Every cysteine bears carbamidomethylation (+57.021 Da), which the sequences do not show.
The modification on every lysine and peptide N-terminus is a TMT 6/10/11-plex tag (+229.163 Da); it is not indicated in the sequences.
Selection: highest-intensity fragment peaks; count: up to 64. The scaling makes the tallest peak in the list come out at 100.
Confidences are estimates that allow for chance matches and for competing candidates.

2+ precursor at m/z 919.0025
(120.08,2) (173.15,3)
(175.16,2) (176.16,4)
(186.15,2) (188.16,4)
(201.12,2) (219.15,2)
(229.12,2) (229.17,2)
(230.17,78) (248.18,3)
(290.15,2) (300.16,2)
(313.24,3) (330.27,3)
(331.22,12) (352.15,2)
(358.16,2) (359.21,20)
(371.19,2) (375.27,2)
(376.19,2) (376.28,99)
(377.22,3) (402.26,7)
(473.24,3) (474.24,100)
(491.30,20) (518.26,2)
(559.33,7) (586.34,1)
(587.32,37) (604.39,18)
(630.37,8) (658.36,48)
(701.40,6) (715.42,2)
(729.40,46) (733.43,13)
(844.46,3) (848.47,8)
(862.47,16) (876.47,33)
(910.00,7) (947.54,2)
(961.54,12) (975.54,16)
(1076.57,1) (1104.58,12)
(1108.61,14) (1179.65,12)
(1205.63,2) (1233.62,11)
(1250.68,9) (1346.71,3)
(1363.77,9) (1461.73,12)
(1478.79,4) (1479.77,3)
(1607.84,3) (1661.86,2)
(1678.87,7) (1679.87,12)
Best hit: EDLAAFVEELDK (very high)
Formula: C77[13C]8H135N15[15N]2O27 | Precursor mass error: -1.0 ppm | Matched intensity: 90%
Ions assigned:
(120.08,2) [imm(F)] (173.15,3) [?]
(175.16,2) [?] (176.16,4) [?]
(186.15,2) [?] (188.16,4) [?]
(201.12,2) [internal DL-CO] (219.15,2) [?]
(229.12,2) [internal DL] (229.17,2) [?]
(230.17,78) [whole tag] (248.18,3) [?]
(290.15,2) [internal AAF] (300.16,2) [internal DLA]
(313.24,3) [?] (330.27,3) [?]
(331.22,12) [a(1)] (352.15,2) [?]
(358.16,2) [internal VEE] (359.21,20) [b(1)]
(371.19,2) [internal DLAA] (375.27,2) [?]
(376.19,2) [internal FVE] (376.28,99) [y(1)]
(377.22,3) [?] (402.26,7) [?]
(473.24,3) [?] (474.24,100) [b(2)]
(491.30,20) [y(2)] (518.26,2) [?]
(559.33,7) [a(3)] (586.34,1) [?]
(587.32,37) [b(3)] (604.39,18) [y(3)]
(630.37,8) [a(4)] (658.36,48) [b(4)]
(701.40,6) [a(5)] (715.42,2) [y(4)-H2O]
(729.40,46) [b(5)] (733.43,13) [y(4)]
(844.46,3) [y(5)-H2O] (848.47,8) [a(6)]
(862.47,16) [y(5)] (876.47,33) [b(6)]
(910.00,7) [p-H2O^2] (947.54,2) [a(7)]
(961.54,12) [y(6)] (975.54,16) [b(7)]
(1076.57,1) [?] (1104.58,12) [b(8)]
(1108.61,14) [y(7)] (1179.65,12) [y(8)]
(1205.63,2) [a(9)] (1233.62,11) [b(9)]
(1250.68,9) [y(9)] (1346.71,3) [b(10)]
(1363.77,9) [y(10)] (1461.73,12) [b(11)]
(1478.79,4) [y(11)] (1479.77,3) [?]
(1607.84,3) [?] (1661.86,2) [?]
(1678.87,7) [?] (1679.87,12) [?]

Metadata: Organisms in this study: Homo sapiens and Mus musculus. Recorded for this sample: method: TMT isobaric labelling, high pH reversed-phase fractionation, nanoLC-MS/MS DDA; fraction: fraction 10. The enzyme used for digestion was trypsin. Tandem mass spectra were obtained by HCD.